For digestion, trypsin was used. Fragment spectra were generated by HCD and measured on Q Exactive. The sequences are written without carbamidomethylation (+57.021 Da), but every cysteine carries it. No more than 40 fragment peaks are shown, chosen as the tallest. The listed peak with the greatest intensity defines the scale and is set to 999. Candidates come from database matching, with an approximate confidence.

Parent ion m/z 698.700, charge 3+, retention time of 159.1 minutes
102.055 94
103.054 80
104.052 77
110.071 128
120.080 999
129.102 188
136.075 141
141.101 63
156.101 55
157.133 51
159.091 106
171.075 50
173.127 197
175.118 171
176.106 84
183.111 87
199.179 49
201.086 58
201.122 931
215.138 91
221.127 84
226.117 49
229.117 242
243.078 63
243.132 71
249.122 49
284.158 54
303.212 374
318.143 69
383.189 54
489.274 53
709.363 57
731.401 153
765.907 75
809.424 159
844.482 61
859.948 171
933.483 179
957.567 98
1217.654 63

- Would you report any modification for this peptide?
  No.

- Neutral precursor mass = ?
  That works out to 2093.078 Da: (m/z − 1.00728) × 3.

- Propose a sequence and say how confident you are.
  DLFTSIAEMELLLEADKR
Probability correct: 0.99

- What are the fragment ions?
  immonium F	120.08
a2	201.12
y2	303.21
b2	229.12
y16²⁺	933.48
y15²⁺	859.95
y1	175.12
y14²⁺	809.42
y6	731.40
y8	957.57
immonium E	102.06
int(EL-CO)	215.14
int(FT-CO)	221.13
immonium M	104.05
y13²⁺	765.91
int(EL)	243.13
y10	1217.65
y7	844.48
int(AE)	201.09
y12²⁺	709.36
y4	489.27
int(FT)	249.12

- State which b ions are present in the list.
  b2.

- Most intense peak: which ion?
  The signal at m/z 120.080 is annotated immonium F: the immonium ion of phenylalanine.

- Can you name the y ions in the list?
  y1, y2, y4, y6, y7, y8, y10, y12, y13, y14, y15 and y16.

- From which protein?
  procollagen-proline 4-dioxygenase (bma-dpy-18.2, A0A1P6BZ71), residues 18 to 35.